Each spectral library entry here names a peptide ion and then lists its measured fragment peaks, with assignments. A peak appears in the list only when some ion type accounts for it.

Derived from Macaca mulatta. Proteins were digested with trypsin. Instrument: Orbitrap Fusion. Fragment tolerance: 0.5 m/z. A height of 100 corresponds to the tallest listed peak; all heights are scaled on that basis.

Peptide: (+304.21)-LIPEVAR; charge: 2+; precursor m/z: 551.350
175.11	9	y1
345.25	54	y3
390.35	6	a1
418.35	41	b1
503.38	6	a2
531.44	87	b2
542.37	13	precursor-H2O++
571.37	39	y5
572.37	8	y5 iso1
684.42	44	y6
685.38	9	y6 iso1
729.49	7	a4
757.55	100	b4
758.51	17	b4 iso1
856.60	26	b5
927.65	37	b6
928.65	10	b6 iso1
P(correct): 95%

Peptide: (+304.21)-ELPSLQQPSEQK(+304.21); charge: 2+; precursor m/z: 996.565
406.28	7	a1
434.29	40	b1
435.29	7	b1 iso1
451.29	16	y1
452.26	5	y1 iso1
519.37	7	a2
547.38	73	b2
579.45	7	y2
708.40	8	y3
723.40	19	y10++
731.45	6	b4
780.00	7	y11++
795.49	8	y4
844.65	24	b5
845.54	14	b5 iso1
892.55	99	y5
972.59	35	b6
973.57	22	b6 iso1
987.66	7	precursor-H2O++
1003.59	20	y6-NH3
1004.58	12	y6-NH3 iso1
1020.59	15	y6
1021.67	11	y6 iso1
1100.71	66	b7
1101.76	49	b7 iso1
1131.64	8	y7-NH3
1148.74	12	y7
1149.62	8	y7 iso1
1261.85	5	y8
1413.85	9	b10
1414.95	7	b10 iso1
1428.86	6	y10-NH3
1445.91	100	y10
1446.86	97	y10 iso1
1541.90	14	b11
1542.86	12	b11 iso1
1558.98	24	y11
1559.92	23	y11 iso1
P(correct): 99%

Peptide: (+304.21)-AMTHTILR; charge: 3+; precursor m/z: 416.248
288.16	3	y2
376.29	3	b1
401.34	7	y3
410.30	100	precursor-H2O+++
502.35	31	y4
503.36	11	y4 iso1
507.29	8	b2
590.34	5	b3-H2O
591.33	2	b3-H2O iso1
608.41	16	b3
609.35	5	b3 iso1
639.42	4	y5
640.41	2	y5 iso1
P(correct): 99%

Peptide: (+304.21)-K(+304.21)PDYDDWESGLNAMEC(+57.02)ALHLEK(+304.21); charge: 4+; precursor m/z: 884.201
451.34	33	y1
475.32	55	b3++
580.40	83	y2
581.38	20	y2 iso1
614.33	38	b5++
671.91	100	b6++
693.49	73	y3
737.47	19	b1
829.47	48	b8++
830.50	94	y4
831.57	30	y4 iso1
872.99	24	b9++
939.03	36	y14++
948.19	51	b19+++
958.46	20	b11++
985.72	56	b20+++
1015.48	19	b12++
1050.63	30	b13++
1096.62	53	y16++
1154.49	23	y17++
1293.18	30	y19++
1352.69	18	b18++
1399.33	20	y21++
P(correct): 99%

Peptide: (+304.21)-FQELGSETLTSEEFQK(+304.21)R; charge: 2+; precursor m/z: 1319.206
709.34	63	b3
822.35	40	b4
879.53	32	b5
882.46	24	y4
1011.52	61	y5
1095.52	63	b7
1196.57	31	b8
1227.66	47	y7
1228.70	41	y7 iso1
1291.66	23	b9-H2O
1328.67	50	y8
1329.65	49	y8 iso1
1393.73	25	b10-NH3
1479.74	100	b11-H2O
1542.69	37	y10
1543.67	43	y10 iso1
1755.87	35	b13
1756.82	27	b13 iso1
1815.89	76	y13
1928.97	40	y14
1930.00	59	y14 iso1
P(correct): 99%

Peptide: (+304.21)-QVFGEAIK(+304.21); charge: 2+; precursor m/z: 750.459
433.37	58	b1
451.37	85	y1
452.29	12	y1 iso1
504.39	14	a2
532.39	44	b2
564.49	30	y2
635.50	74	y3
679.44	41	b3
741.46	22	precursor-H2O++
764.63	14	y4
821.53	53	y5
865.48	59	b5
936.57	40	b6
937.52	14	b6 iso1
968.66	76	y6
1049.64	100	b7
1050.52	15	b7 iso1
1067.76	49	y7
1068.71	14	y7 iso1
P(correct): 99%